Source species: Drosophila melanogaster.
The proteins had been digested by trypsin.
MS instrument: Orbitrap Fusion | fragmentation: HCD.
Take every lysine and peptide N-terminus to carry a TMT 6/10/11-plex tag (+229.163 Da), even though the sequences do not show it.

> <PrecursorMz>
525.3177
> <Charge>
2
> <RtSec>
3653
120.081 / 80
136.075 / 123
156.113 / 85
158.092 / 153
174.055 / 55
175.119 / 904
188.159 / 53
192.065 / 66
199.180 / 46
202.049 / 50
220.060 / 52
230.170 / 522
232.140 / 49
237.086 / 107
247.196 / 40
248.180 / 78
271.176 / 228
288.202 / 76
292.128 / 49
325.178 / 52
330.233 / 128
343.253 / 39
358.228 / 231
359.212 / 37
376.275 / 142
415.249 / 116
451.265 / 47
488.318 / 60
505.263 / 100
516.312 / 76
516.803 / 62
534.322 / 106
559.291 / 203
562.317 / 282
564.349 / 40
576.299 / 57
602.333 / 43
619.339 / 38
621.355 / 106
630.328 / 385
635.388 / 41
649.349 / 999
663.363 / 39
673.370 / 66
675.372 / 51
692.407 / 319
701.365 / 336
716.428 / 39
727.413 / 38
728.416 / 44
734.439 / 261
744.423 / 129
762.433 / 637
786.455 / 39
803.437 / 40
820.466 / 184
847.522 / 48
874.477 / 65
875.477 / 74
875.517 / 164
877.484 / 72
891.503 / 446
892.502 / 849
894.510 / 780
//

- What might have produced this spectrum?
  QGFSILR
Confidence: confident, 99%

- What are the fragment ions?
  175.119 → y1
288.202 → y2
488.318 → y4
635.388 → y5
692.407 → y6
358.228 → b1
415.249 → b2
562.317 → b3
649.349 → b4
762.433 → b5
875.517 → b6
158.092 → y1-NH3
271.176 → y2-NH3
744.423 → b5-H2O
330.233 → a1
534.322 → a3
621.355 → a4
734.439 → a5
847.522 → a6
516.312 → precursor-H2O^2+
516.803 → precursor-NH3^2+
292.128 → internal GFS
120.081 → imm(F)
230.170 → cleaved tag